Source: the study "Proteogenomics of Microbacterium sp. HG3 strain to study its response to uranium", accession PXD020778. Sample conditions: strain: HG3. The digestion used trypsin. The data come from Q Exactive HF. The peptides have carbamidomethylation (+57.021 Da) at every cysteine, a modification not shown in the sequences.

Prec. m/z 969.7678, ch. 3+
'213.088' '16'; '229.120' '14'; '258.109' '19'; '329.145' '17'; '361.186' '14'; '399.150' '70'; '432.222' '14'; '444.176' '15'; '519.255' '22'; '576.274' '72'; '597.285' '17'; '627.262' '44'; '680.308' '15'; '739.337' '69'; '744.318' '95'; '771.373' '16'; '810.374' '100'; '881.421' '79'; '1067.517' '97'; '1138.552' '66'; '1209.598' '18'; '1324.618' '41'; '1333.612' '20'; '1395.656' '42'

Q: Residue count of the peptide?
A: It contains 29 residues.

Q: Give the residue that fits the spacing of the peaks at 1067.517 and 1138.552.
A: Gap of 71.035 observed, consistent with residue mass 71.037 for alanine (A).

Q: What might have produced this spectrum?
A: NHM(ox)VVM(ox)PDADIDAAADAAVSAAYGSAGER [98%]

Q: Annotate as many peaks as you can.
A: 213.09: int PD | 229.12: int DI | 258.11: int DAA | 329.15: int DAAA | 361.19: y3 | 399.15: b3 | 432.22: y4 | 519.26: y5 | 576.27: y6 | 597.29: b5 | 627.26: int PDADID | 739.34: y7 | 744.32: b6 | 810.37: y8 | 881.42: y9 | 1067.52: y11 | 1138.55: y12 | 1209.60: y13 | 1324.62: y14 | 1395.66: y15

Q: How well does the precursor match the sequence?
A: Calculated m/z 969.7676 implies an error of +0.2 ppm.

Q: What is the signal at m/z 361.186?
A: The ion at m/z 361.186 is y3, corresponding to the last 3 residues (GER), charge 1+.